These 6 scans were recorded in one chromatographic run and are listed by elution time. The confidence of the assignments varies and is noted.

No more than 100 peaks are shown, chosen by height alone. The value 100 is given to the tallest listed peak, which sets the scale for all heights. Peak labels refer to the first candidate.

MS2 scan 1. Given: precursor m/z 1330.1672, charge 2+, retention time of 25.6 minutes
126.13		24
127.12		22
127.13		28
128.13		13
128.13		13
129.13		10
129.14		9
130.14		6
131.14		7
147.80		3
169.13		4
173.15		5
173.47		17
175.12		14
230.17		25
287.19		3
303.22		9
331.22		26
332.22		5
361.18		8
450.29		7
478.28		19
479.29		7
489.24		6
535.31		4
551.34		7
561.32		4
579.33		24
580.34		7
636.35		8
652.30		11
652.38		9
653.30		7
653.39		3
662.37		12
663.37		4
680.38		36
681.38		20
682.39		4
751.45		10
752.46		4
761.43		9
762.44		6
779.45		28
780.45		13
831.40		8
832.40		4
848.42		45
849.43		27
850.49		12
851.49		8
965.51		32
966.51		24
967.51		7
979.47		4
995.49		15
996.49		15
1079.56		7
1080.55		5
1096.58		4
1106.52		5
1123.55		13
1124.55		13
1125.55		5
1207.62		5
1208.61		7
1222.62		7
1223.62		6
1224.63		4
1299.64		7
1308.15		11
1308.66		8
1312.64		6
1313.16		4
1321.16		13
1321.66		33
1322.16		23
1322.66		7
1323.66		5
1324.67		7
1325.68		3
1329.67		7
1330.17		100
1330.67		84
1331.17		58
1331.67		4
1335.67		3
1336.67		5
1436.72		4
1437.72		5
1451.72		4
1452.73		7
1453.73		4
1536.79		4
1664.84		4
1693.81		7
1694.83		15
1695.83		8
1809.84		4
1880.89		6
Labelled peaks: [(175.12, "y(1) +R"), (361.18, "y(3) +GE"), (489.24, "y(4) +Q"), (652.30, "y(5) +Y"), (848.42, "y(7) +PV"), (995.49, "y(8) +F"), (1123.55, "y(9) +Q"), (1222.62, "y(10) +V"), (1451.72, "y(12) +QT"), (1694.83, "y(14) +NQ[Deamidated]"), (1809.84, "y(15) +D"), (1880.89, "y(16) +A"), (331.22, "b(1) +[TMT6plex]-T"), (478.28, "b(2) +F"), (579.33, "b(3) +T"), (680.38, "b(4) +T"), (779.45, "b(5) +V"), (850.49, "b(6) +A"), (965.51, "b(7) +D"), (1079.56, "b(8) +N"), (1208.61, "b(9) +Q[Deamidated]"), (1336.67, "b(10) +Q"), (1437.72, "b(11) +T"), (1536.79, "b(12) +V"), (1664.84, "b(13) +Q"), (831.40, "y(7)-17"), (1106.52, "y(9)-17"), (561.32, "b(3)-18"), (662.37, "b(4)-18"), (761.43, "b(5)-18"), (303.22, "a(1)"), (450.29, "a(2)"), (551.34, "a(3)"), (652.38, "a(4)"), (751.45, "a(5)"), (1308.66, "a(10)"), (1321.16, "precursor-18^2"), (1321.66, "precursor-17^2"), (1330.17, "precursor^2"), (230.17, "intact tag"), (126.13, "reporter"), (127.12, "reporter"), (127.13, "reporter"), (128.13, "reporter"), (128.13, "reporter"), (129.13, "reporter"), (129.14, "reporter"), (130.14, "reporter"), (131.14, "reporter"), (332.22, "b(1)+i"), (479.29, "b(2)+i"), (580.34, "b(3)+i"), (653.30, "y(5)+i"), (653.39, "a(4)+i"), (663.37, "b(4)-18+i"), (681.38, "b(4)+i"), (682.39, "b(4)+2i"), (752.46, "a(5)+i"), (762.44, "b(5)-18+i"), (780.45, "b(5)+i"), (832.40, "y(7)-17+i"), (849.43, "y(7)+i"), (851.49, "b(6)+i"), (966.51, "b(7)+i"), (967.51, "b(7)+2i"), (996.49, "y(8)+i"), (1124.55, "y(9)+i"), (1125.55, "y(9)+2i"), (1223.62, "y(10)+i"), (1224.63, "y(10)+2i"), (1322.16, "precursor-17^2+i"), (1322.66, "precursor-17^2+2i"), (1330.67, "precursor^2+i"), (1331.17, "precursor^2+2i"), (1331.67, "precursor^2+3i"), (1452.73, "y(12)+i"), (1453.73, "y(12)+2i"), (1695.83, "y(14)+i")]
Candidate: [TMT6plex]-TFTTVADNQ[Deamidated]QTVQFPVYQGER, probability 0.40; else [TMT6plex]-TFTTVADNQQ[Deamidated]TVQFPVYQGER, probability 0.25; else [TMT6plex]-TFTTVADNQQTVQFPVYQGER selected as M+1, probability 0.20

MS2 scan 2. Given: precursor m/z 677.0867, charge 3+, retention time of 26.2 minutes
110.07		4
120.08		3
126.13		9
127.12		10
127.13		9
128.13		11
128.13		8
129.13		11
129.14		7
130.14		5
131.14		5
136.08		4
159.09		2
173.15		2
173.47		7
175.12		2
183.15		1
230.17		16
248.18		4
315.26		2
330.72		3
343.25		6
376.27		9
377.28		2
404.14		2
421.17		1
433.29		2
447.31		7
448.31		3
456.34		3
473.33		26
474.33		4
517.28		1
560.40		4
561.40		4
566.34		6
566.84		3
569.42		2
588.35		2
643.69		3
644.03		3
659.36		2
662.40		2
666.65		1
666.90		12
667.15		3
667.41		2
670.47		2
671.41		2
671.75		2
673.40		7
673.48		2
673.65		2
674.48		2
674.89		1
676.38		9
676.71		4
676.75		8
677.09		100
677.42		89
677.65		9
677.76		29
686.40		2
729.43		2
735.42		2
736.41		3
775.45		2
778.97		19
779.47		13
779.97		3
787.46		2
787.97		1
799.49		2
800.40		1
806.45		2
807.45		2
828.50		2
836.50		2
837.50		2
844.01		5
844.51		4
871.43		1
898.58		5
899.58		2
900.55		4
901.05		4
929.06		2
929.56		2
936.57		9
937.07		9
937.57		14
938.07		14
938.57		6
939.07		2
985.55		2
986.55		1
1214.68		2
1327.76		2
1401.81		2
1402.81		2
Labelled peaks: [(376.27, "y(1) +K[TMT6plex]"), (473.33, "y(2) +P"), (588.35, "y(3) +D"), (566.34, "y(5)^2 +E[Carbamidomethyl]K[TMT6plex]"), (787.46, "y(9)^2"), (844.01, "y(10)^2 +L"), (343.25, "b(1) +[TMT6plex]-I"), (456.34, "b(2) +L"), (569.42, "b(3) +L"), (670.47, "b(4) +T"), (898.58, "b(6) +LD"), (778.97, "b(9)^2 +E[Carbamidomethyl]K[TMT6plex]D"), (315.26, "a(1)"), (671.41, "precursor-17^3"), (677.09, "precursor^3"), (659.36, "int(DE[Carbamidomethyl]K[TMT6plex])"), (230.17, "intact tag"), (126.13, "reporter"), (127.12, "reporter"), (127.13, "reporter"), (128.13, "reporter"), (128.13, "reporter"), (129.13, "reporter"), (129.14, "reporter"), (130.14, "reporter"), (131.14, "reporter"), (377.28, "y(1)+i"), (474.33, "y(2)+i"), (566.84, "y(5)^2+i"), (671.75, "precursor-17^3+i"), (677.42, "precursor^3+i"), (677.76, "precursor^3+2i"), (779.47, "b(9)^2+i"), (779.97, "b(9)^2+2i"), (787.97, "y(9)^2+i"), (844.51, "y(10)^2+i"), (899.58, "b(6)+i")]
Candidate: [TMT6plex]-ILLTLDE[Carbamidomethyl]K[TMT6plex]DPK[TMT6plex], probability 0.70

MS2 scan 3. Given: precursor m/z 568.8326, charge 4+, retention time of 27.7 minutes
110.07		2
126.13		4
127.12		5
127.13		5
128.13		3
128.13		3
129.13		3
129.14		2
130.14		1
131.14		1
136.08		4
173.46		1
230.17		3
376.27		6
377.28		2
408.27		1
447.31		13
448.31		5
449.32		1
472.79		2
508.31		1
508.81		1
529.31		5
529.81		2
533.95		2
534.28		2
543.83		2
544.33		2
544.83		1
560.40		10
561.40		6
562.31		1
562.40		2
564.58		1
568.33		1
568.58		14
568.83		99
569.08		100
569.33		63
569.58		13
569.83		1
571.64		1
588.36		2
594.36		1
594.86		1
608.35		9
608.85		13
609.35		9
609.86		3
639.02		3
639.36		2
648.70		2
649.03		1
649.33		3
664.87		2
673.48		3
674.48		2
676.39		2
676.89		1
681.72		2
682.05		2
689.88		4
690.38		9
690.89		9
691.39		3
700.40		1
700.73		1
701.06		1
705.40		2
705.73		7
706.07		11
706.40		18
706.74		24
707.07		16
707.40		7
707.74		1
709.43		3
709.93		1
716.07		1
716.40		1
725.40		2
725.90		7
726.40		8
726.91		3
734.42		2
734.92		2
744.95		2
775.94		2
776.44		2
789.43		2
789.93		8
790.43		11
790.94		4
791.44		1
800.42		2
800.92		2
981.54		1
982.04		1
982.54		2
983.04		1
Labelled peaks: nothing assigned
Candidate: unassigned

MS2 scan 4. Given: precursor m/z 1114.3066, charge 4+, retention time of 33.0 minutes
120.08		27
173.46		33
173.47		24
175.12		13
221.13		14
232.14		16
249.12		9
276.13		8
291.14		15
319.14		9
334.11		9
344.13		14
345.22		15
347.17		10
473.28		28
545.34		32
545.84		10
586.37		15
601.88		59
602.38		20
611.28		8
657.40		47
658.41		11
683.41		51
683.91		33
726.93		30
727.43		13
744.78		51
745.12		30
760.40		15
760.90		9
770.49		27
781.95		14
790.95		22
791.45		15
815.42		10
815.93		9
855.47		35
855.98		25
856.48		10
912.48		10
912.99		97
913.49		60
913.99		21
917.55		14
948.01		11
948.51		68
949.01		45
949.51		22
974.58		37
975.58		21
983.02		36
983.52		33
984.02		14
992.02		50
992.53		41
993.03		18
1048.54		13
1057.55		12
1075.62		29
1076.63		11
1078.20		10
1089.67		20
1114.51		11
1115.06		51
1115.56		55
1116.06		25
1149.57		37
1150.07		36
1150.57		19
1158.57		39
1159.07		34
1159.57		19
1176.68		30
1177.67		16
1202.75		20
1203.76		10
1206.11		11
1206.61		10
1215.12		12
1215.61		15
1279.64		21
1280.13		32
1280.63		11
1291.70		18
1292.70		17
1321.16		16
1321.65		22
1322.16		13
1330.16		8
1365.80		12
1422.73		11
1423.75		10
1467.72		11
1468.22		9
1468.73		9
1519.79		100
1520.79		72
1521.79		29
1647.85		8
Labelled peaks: [(175.12, "y(1) +R"), (345.22, "y(3) +GI"), (473.28, "y(4) +Q"), (586.37, "y(5) +I"), (657.40, "y(6) +A"), (770.49, "y(7) +I"), (917.55, "y(8) +F"), (974.58, "y(9) +G"), (1075.62, "y(10) +T"), (1176.68, "y(11) +T"), (1291.70, "y(12) +D"), (1422.73, "y(13) +M"), (1519.79, "y(14) +P"), (760.40, "y(14)^2"), (1647.85, "y(15) +Q"), (1089.67, "b(6)"), (545.34, "b(6)^2"), (1202.75, "b(7) +L"), (601.88, "b(7)^2"), (1365.80, "b(8) +Y"), (683.41, "b(8)^2"), (726.93, "b(9)^2 +S"), (790.95, "b(10)^2 +Q"), (855.47, "b(11)^2 +E"), (912.99, "b(12)^2 +D"), (948.51, "b(13)^2 +A"), (992.02, "b(14)^2 +S"), (1057.55, "b(15)^2 +M"), (1158.57, "b(17)^2 +DS"), (1215.12, "b(18)^2 +L"), (1279.64, "b(19)^2 +E"), (1330.16, "b(20)^2 +T"), (1467.72, "b(22)^2 +FQ"), (815.42, "y(15)-18^2"), (781.95, "b(10)-18^2"), (983.02, "b(14)-18^2"), (1048.54, "b(15)-18^2"), (1149.57, "b(17)-18^2"), (1206.11, "b(18)-18^2"), (1321.16, "b(20)-18^2"), (221.13, "int(TF-28)"), (249.12, "int(TF)"), (276.13, "int(FQ)"), (334.11, "int(SMD)"), (344.13, "int(PMD)"), (120.08, "F immonium"), (545.84, "b(6)^2+i"), (602.38, "b(7)^2+i"), (658.41, "y(6)+i"), (683.91, "b(8)^2+i"), (727.43, "b(9)^2+i"), (760.90, "y(14)^2+i"), (791.45, "b(10)^2+i"), (815.93, "y(15)-18^2+i"), (855.98, "b(11)^2+i"), (856.48, "b(11)^2+2i"), (913.49, "b(12)^2+i"), (913.99, "b(12)^2+2i"), (949.01, "b(13)^2+i"), (949.51, "b(13)^2+2i"), (975.58, "y(9)+i"), (983.52, "b(14)-18^2+i"), (984.02, "b(14)-18^2+2i"), (992.53, "b(14)^2+i"), (993.03, "b(14)^2+2i"), (1076.63, "y(10)+i"), (1150.07, "b(17)-18^2+i"), (1150.57, "b(17)-18^2+2i"), (1159.07, "b(17)^2+i"), (1159.57, "b(17)^2+2i"), (1177.67, "y(11)+i"), (1203.76, "b(7)+i"), (1206.61, "b(18)-18^2+i"), (1215.61, "b(18)^2+i"), (1280.13, "b(19)^2+i"), (1280.63, "b(19)^2+2i"), (1292.70, "y(12)+i"), (1321.65, "b(20)-18^2+i"), (1322.16, "b(20)-18^2+2i"), (1468.22, "b(22)^2+i"), (1468.73, "b(22)^2+2i"), (1520.79, "y(14)+i"), (1521.79, "y(14)+2i")]
Candidate: [TMT6plex]-K[TMT6plex]SNTSILYSQEDASMDSLETFQPMDTTGFIAIQGIR selected as M+1, probability 0.85; else [TMT6plex]-K[TMT6plex]SNTSILYSQEDASMDSLETFQ[Deamidated]PMDTTGFIAIQGIR, probability 0.15
PTMs: a TMT 6/10/11-plex tag on the N-terminus and a TMT 6/10/11-plex tag on K1 | Formula: C188[13C]8H312N46[15N]2O65S2 | Cleavages seen: 28 of 35 | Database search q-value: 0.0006

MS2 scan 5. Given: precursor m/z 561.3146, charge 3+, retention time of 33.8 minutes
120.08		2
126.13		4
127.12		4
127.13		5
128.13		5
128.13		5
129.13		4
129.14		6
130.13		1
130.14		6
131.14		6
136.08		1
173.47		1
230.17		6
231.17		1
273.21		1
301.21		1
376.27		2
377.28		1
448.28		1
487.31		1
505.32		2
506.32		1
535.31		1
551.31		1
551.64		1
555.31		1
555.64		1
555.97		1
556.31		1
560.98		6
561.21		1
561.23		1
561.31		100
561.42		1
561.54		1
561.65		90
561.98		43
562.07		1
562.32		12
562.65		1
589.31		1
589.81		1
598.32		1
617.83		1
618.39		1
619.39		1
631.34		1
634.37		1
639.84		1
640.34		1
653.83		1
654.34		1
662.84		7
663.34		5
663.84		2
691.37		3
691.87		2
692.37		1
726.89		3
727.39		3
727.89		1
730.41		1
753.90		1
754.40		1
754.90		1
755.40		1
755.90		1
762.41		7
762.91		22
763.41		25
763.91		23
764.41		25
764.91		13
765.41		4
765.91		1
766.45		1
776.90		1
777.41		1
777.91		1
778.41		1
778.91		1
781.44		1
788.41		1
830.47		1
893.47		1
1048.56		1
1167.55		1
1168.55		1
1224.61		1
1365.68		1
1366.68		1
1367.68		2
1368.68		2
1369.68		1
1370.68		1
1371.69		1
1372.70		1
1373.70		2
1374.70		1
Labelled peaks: [(376.27, "y(1) +K[TMT6plex]"), (788.41, "y(4) +FNE[Cation:Na]"), (1048.56, "y(6) +FL"), (617.83, "y(8)^2 +SV"), (691.37, "y(9)^2 +F"), (301.21, "b(1) +[TMT6plex]-A"), (448.28, "b(2) +F"), (535.31, "b(3) +S"), (634.37, "b(4) +V"), (781.44, "b(5) +F"), (273.21, "a(1)"), (555.31, "precursor-18^3"), (555.64, "precursor-17^3"), (561.31, "precursor^3"), (120.08, "F immonium"), (230.17, "intact tag"), (126.13, "reporter"), (127.12, "reporter"), (127.13, "reporter"), (128.13, "reporter"), (128.13, "reporter"), (129.13, "reporter"), (129.14, "reporter"), (130.13, "reporter"), (130.14, "reporter"), (131.14, "reporter"), (231.17, "intact tag+i"), (377.28, "y(1)+i"), (555.97, "precursor-17^3+i"), (556.31, "precursor-17^3+2i"), (561.65, "precursor^3+i"), (561.98, "precursor^3+2i"), (562.32, "precursor^3+3i"), (691.87, "y(9)^2+i"), (692.37, "y(9)^2+2i")]
Candidate: [TMT6plex]-AFSVFLFNEK[TMT6plex] + a sodium ion in place of a proton (+21.982 Da) (site open), probability 0.40

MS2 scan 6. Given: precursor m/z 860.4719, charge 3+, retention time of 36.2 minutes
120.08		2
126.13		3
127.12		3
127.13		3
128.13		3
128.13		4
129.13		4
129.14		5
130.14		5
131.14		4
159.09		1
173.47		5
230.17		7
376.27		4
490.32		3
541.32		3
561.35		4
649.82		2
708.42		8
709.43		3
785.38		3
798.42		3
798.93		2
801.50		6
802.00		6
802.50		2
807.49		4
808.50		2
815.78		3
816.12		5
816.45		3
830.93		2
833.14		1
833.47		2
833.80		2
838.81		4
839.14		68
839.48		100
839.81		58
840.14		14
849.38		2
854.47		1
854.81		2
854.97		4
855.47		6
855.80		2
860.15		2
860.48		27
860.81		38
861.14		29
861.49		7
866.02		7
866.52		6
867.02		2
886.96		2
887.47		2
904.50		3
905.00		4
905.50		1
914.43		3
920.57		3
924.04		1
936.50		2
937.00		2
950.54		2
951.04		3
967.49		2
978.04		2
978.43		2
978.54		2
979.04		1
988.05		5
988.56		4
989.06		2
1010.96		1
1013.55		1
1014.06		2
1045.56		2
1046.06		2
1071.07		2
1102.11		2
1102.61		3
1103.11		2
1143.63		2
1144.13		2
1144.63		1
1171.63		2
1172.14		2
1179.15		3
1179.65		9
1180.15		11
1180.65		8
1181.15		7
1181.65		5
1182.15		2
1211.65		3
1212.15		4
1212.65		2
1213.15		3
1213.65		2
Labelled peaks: [(376.27, "y(1) +K[TMT6plex]"), (490.32, "y(2) +N"), (561.35, "y(3) +A"), (708.42, "y(4) +F"), (807.49, "y(5) +V"), (920.57, "y(6) +L"), (801.50, "y(12)^2"), (866.02, "y(13)^2 +E"), (988.05, "y(15)^2 +ED"), (1102.11, "y(17)^2 +LN[Deamidated]"), (849.38, "b(5)"), (978.43, "b(6) +E"), (886.96, "b(13)^2"), (936.50, "b(14)^2 +V"), (1045.56, "b(16)^2 +FA"), (541.32, "b(3)-64"), (785.38, "b(5)-64"), (914.43, "b(6)-64"), (839.14, "precursor-64^3"), (854.47, "precursor-18^3"), (860.48, "precursor^3"), (120.08, "F immonium"), (230.17, "intact tag"), (126.13, "reporter"), (127.12, "reporter"), (127.13, "reporter"), (128.13, "reporter"), (128.13, "reporter"), (129.13, "reporter"), (129.14, "reporter"), (130.14, "reporter"), (131.14, "reporter"), (709.43, "y(4)+i"), (802.00, "y(12)^2+i"), (802.50, "y(12)^2+2i"), (808.50, "y(5)+i"), (839.48, "precursor-64^3+i"), (839.81, "precursor-64^3+2i"), (840.14, "precursor-64^3+3i"), (854.81, "precursor-18^3+i"), (860.81, "precursor^3+i"), (861.14, "precursor^3+2i"), (866.52, "y(13)^2+i"), (867.02, "y(13)^2+2i"), (887.47, "b(13)^2+i"), (937.00, "b(14)^2+i"), (988.56, "y(15)^2+i"), (989.06, "y(15)^2+2i"), (1046.06, "b(16)^2+i"), (1102.61, "y(17)^2+i"), (1103.11, "y(17)^2+2i")]
Candidate: [TMT6plex]-M[Oxidation]LN[Deamidated]EDELRDALLLVFANK[TMT6plex], probability 0.95
PTMs: a TMT 6/10/11-plex tag on the N-terminus, oxidation on M1, deamidation on N3 and a TMT 6/10/11-plex tag on K18 | Formula: C109[13C]8H193N25[15N]2O35S | Cleavages seen: 10 of 17 | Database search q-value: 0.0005

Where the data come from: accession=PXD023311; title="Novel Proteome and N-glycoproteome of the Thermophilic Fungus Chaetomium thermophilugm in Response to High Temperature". Sampled organism(s): Thermochaetoides thermophila. Recorded for this sample: strain: CGMCC 3.17990; material: mycelium; medium: CCM medium; time: 3 days growth; temperature: 30, 50 and 55 °C mixed in one TMT set; fraction: 6. Enzyme used for proteolysis: trypsin. Measured on Q Exactive Plus (HCD).